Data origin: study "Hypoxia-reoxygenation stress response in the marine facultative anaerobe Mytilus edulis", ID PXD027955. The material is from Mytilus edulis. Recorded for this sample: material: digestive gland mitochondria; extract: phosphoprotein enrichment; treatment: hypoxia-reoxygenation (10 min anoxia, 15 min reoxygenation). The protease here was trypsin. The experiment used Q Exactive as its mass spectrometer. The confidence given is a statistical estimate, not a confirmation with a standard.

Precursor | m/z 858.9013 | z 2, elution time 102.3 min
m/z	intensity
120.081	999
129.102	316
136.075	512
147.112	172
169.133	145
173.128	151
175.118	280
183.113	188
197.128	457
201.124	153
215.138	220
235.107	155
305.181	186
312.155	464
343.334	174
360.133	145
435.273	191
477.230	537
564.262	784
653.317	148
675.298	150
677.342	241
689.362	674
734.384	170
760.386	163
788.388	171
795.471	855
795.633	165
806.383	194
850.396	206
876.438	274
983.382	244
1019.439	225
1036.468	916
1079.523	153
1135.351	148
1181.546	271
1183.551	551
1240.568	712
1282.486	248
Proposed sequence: LTDFGFC(+57.02)AQLSGDSAK
Assignment confidence: 99%
Calculated mass: 1715.7825 Da | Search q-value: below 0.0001 | Measured neutral mass: 1715.788 Da | Residues the ladder does not order: L1-T2, D3-F4, G5-F6, A8-Q9, G12-D13, S14-A15
Marked peaks: imm(F) 120.08, y_1-H2O 129.10, y_1 147.11, b_2-H2O 197.13, y_2-NH3 201.12, b_2 215.14, y_3 305.18, b_3-H2O 312.16, C(+57.02)AQ internal 360.13, b_4 477.23, y_6 564.26, y_7 677.34, y_9 876.44, y_10-NH3 1019.44, y_10 1036.47, b_11 1240.57